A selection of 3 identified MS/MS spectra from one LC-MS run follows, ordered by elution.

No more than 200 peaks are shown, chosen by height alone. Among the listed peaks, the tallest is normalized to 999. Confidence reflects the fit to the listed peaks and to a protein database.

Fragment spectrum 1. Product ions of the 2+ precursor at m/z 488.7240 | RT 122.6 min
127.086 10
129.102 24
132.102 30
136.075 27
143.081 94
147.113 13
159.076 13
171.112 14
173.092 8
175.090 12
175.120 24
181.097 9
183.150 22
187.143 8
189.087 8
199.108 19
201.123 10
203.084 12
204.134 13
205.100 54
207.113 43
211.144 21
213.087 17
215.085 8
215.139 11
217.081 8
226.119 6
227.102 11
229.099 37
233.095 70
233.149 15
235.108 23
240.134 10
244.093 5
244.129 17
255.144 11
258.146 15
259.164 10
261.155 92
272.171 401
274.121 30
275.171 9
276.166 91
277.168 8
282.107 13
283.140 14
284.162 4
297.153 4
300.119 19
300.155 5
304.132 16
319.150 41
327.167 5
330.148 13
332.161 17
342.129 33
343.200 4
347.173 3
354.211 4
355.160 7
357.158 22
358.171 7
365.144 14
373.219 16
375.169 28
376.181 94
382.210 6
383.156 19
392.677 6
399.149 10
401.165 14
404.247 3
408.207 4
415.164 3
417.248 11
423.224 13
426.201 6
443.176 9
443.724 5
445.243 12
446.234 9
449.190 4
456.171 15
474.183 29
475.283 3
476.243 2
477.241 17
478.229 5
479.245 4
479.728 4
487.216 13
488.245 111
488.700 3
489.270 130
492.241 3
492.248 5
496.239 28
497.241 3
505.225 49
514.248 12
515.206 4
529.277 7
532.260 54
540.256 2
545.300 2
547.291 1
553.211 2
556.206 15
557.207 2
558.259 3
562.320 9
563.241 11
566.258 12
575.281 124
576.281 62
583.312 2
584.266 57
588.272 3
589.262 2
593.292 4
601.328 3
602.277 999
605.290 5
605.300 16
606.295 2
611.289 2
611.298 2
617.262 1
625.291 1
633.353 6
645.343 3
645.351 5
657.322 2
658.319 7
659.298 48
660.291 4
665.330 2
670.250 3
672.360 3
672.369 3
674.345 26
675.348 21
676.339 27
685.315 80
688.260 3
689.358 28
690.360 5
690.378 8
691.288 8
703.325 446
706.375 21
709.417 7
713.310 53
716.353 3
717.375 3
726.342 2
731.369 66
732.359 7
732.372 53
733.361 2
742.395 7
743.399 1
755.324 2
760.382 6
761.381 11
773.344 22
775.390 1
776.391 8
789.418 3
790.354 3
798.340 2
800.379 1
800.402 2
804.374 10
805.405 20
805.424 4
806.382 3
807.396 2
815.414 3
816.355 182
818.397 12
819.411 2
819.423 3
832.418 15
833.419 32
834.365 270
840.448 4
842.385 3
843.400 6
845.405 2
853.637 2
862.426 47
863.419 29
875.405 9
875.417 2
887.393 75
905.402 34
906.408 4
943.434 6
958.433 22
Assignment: AAMTPEDGGK
P(correct): 99%
Calculated monoisotopic mass: 975.4331 Da | Mass error: +0.3 ppm | Share of listed intensity explained: 53% | Source protein: Sugar ABC transporter ATP-binding protein (ugpC, A0A0V8RYC3) | Organism: Schaalia odontolytica
Fragment assignments:
- y1-18, 129.102
- b2, 143.081
- y1, 147.113
- int TP-28, 171.112
- int AM-28, 175.090
- int TP-18, 181.097
- int TP, 199.108
- int AM, 203.084
- y2, 204.134
- int MT-28, 205.100
- int MT-18, 215.085
- int PE, 227.102
- int MT, 233.095
- y3-17, 244.129
- y3, 261.155
- b3, 274.121
- int AMT, 304.132
- int MTP, 330.148
- int PED, 342.129
- a4, 347.173
- b4-18, 357.158
- y4-18, 358.171
- b4, 375.169
- y4, 376.181
- int PEDG, 399.149
- int TPED, 443.176
- int PEDGG, 456.171
- y5, 505.225
- y6-18, 584.266
- y6, 602.277
- y7-18, 685.315
- y7, 703.325
- y8-18, 816.355
- y8, 834.365
- y9-18, 887.393
- y9, 905.402
- y9 iso1, 906.408

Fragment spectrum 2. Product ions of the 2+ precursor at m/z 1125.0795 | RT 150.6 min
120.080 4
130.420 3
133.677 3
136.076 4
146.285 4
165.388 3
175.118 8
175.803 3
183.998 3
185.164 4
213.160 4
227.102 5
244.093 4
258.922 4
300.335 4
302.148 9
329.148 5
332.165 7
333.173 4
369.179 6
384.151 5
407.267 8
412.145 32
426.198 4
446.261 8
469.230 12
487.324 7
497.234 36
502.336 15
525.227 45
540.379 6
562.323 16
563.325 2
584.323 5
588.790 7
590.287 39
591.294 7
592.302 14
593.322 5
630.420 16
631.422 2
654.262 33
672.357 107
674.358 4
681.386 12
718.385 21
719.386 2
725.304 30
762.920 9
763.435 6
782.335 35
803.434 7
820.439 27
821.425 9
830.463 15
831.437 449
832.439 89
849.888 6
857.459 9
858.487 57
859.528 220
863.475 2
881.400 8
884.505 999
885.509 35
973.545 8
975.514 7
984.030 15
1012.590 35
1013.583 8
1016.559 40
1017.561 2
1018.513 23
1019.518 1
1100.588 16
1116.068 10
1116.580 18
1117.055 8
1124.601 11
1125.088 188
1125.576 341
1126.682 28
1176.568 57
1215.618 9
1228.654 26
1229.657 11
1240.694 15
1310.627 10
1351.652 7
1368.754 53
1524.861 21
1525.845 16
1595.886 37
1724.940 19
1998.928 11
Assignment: (-17.03)-QGDQIEAGVGADIKPGNSLQLR
P(correct): 90%
Calculated monoisotopic mass: 2248.1448 Da | Mass error: -0.1 ppm | Share of listed intensity explained: 41% | Source protein: Large ribosomal subunit protein uL2 (rplB, A0A0V8RY77) | Organism: Schaalia odontolytica
Fragment assignments:
- y1, 175.118
- int DQ, 244.093
- a4, 384.151
- b4, 412.145
- a5, 497.234
- b5, 525.227
- b6, 654.262
- b7, 725.304
- y15^2+, 762.920
- b8, 782.335
- b9, 881.400
- y8, 884.505
- y8 iso1, 885.509
- y9, 1012.590
- precursor-18^2+, 1116.068
- precursor-17^2+, 1116.580
- y11, 1240.694
- y13, 1368.754
- y15, 1524.861
- y16, 1595.886
- y17, 1724.940

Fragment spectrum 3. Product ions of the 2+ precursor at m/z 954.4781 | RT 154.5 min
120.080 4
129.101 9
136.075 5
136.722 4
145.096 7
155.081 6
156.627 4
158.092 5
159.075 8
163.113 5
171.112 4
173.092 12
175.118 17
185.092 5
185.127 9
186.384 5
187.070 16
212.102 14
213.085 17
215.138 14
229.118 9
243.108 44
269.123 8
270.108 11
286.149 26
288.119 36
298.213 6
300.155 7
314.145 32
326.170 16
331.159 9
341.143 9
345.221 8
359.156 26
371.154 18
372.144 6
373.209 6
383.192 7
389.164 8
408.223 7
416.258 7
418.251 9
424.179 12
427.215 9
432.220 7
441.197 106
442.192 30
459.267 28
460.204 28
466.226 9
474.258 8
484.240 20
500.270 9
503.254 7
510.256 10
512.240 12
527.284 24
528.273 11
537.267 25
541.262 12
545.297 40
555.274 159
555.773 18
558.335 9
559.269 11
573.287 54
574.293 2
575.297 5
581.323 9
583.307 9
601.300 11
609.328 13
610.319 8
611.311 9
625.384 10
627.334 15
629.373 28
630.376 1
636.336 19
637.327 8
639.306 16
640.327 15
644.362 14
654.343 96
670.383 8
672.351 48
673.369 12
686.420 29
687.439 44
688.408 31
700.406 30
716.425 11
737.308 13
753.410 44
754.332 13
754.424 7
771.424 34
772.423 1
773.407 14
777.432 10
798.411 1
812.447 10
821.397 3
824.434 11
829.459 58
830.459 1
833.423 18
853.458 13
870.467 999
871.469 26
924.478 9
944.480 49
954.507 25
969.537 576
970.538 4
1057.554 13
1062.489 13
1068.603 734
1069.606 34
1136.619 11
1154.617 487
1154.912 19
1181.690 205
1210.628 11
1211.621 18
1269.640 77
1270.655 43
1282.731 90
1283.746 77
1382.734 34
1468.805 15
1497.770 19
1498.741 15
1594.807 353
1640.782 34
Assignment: AGNAPDLDPLDEAAVNAVR
P(correct): 99%
Calculated monoisotopic mass: 1906.9385 Da | Mass error: +1.7 ppm | Share of listed intensity explained: 26% | Source protein: Phenylalanine--tRNA ligase alpha subunit (pheS, A0A857AAV6) | Organism: Schaalia odontolytica
Fragment assignments:
- y1-17, 158.092
- y1, 175.118
- b3, 243.108
- a4, 286.149
- b4, 314.145
- int PDL, 326.170
- y3, 345.221
- int PDLD, 441.197
- y4, 459.267
- y5, 558.335
- a7, 611.311
- y6, 629.373
- y6 iso1, 630.376
- b7, 639.306
- y7, 700.406
- b8-17, 737.308
- b8, 754.332
- y16-18^2+, 824.434
- y8, 829.459
- y8 iso1, 830.459
- y16^2+, 833.423
- y9, 944.480
- y10, 1057.554
- b11-17, 1062.489
- y11-18, 1136.619
- y11, 1154.617
- y12, 1269.640
- y13, 1382.734
- y14, 1497.770
- y15, 1594.807

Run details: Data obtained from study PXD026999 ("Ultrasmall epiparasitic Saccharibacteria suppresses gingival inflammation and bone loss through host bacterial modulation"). Source species: Schaalia odontolytica. Cells grown 24 h in BHI; SDS boiling, freeze-thaw and washes to purify cell walls; mutanolysin release of cell wall proteins; FASP trypsin digestion; C18 cleanup; nanoLC-MS/MS on Orbitrap Fusion. Recorded for this sample: material: cell wall; medium: brain heart infusion (BHI) broth; time: 24 h growth; extract: mutanolysin-released cell wall proteins. The enzyme used for digestion was trypsin. The instrument was Orbitrap Fusion.